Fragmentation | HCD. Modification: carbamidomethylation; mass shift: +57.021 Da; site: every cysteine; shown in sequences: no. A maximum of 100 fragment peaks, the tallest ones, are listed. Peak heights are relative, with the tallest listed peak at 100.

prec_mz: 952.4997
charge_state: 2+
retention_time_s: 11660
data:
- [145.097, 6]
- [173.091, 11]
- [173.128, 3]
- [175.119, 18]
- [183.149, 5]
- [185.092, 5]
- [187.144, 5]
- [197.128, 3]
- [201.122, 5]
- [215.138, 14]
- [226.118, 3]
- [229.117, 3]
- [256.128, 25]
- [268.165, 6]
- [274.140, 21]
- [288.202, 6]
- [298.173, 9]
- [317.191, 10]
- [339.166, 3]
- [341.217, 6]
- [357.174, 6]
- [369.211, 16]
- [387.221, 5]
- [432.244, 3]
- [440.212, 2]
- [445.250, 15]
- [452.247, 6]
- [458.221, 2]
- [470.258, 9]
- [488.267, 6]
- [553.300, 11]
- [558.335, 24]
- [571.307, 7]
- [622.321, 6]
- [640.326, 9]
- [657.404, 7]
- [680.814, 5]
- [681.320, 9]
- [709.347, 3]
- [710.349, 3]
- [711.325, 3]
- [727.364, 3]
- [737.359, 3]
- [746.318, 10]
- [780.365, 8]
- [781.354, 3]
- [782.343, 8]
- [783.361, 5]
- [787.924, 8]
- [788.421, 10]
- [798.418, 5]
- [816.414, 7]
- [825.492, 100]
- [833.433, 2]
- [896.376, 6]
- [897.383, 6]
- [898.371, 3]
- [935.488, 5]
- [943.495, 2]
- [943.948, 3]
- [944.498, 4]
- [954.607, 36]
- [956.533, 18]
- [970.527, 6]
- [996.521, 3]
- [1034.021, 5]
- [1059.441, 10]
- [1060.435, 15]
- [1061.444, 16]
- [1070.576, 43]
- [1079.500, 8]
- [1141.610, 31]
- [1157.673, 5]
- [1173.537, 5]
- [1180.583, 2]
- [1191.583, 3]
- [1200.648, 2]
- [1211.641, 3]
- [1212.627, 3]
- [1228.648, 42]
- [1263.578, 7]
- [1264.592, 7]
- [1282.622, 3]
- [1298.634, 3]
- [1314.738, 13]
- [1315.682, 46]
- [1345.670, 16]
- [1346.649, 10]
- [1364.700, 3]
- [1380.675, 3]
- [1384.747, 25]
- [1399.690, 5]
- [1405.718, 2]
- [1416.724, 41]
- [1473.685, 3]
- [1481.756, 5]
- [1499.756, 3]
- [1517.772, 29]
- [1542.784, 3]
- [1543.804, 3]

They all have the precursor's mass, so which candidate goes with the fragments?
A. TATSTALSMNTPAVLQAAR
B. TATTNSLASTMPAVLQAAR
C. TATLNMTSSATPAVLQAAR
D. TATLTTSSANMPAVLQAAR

(D)
Counting the matched b and y ions gives 11 for A, 11 for B, 12 for C and 20 for D.

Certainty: 0.99
Peak labels: 825.492 [y8] | 1315.682 [y13] | 1070.576 [y10] | 1228.648 [y12] | 1416.724 [y14] | 1141.610 [y11] | 1517.772 [y15] | 256.128 [b3-18] | 558.335 [y5] | 274.140 [b3] | 956.533 [y9] | 175.119 [y1] | 369.211 [b4-18] | 445.250 [y4] | 215.138 [int. TL] | 173.091 [b2] | 317.191 [y3] | 1346.649 [b14] | 470.258 [b5-18] | 1079.500 [b11] | 657.404 [y6] | 816.414 [b9-18] | 571.307 [y11^2] | 488.267 [b5] | 341.217 [int. VLQ] | 268.165 [int. PAV] | 145.097 [a2] | 1399.690 [y14-17] | 387.221 [b4] | 187.144 [int. TL-28] | 197.128 [int. TL-18] | 1499.756 [y15-18] | 943.495 [parent-18^2]